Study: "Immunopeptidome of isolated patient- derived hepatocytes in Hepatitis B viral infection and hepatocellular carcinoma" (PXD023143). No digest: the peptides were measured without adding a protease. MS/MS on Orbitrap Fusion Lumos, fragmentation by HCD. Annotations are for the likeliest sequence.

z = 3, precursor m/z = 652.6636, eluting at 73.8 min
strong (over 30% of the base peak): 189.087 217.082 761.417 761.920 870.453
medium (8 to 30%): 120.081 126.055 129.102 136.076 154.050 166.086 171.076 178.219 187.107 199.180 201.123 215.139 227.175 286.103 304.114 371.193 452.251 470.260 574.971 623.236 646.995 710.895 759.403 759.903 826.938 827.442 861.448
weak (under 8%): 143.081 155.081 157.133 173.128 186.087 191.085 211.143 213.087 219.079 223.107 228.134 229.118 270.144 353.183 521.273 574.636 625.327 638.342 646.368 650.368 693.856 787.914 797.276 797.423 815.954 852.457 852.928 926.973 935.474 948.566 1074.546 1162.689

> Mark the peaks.
870.453,y15++
189.087,a2
761.920,y13++ isotope
761.417,y13++
217.082,b2
827.442,y14++ isotope
120.081,immonium F
710.895,y12++
826.938,y14++
861.448,y15-H2O++
215.139,int(TL)
304.114,b3
286.103,b3-H2O
166.086,y1
646.368,y11++
191.085,int(SM-CO)
1162.689,y10
948.566,y8
219.079,int(SM)
223.107,y2

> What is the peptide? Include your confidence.
SESMTEETLKRAKEIGF (99%)

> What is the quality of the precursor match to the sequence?
Calc. m/z 652.6629, error +1.0 ppm.

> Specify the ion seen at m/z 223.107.
It is y2 at m/z 223.107: the last 2 residues (GF), charge 1+.